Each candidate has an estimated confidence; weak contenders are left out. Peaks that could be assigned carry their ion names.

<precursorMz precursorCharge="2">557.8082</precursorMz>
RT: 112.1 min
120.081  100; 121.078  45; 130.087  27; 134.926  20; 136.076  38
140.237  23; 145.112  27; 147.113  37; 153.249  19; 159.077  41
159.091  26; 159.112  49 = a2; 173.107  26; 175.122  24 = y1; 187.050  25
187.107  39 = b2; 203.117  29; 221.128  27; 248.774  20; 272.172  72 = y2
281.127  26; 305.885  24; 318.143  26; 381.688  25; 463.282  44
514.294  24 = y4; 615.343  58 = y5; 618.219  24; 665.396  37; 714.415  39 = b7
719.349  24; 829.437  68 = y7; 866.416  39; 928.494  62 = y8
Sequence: VSVDVTLEPR [almost certain, 99%]
Modifications: none
Backbone bonds with an ion: 7 of 9
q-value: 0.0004
From protein: PDZ domain-containing protein (LOC112281941, A0A2K1KLT7)
Protein's organism: Physcomitrium patens

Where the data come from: The sample analysed here came from Physcomitrium patens. Conditions of this sample: material: protonema; treatment: low light; mixed genotypes: wild type background (plastid roGFP2 sensor line) and gr1 knockout. Peptides were produced with trypsin as the protease. The spectra come from Q Exactive, and fragmentation was by HCD.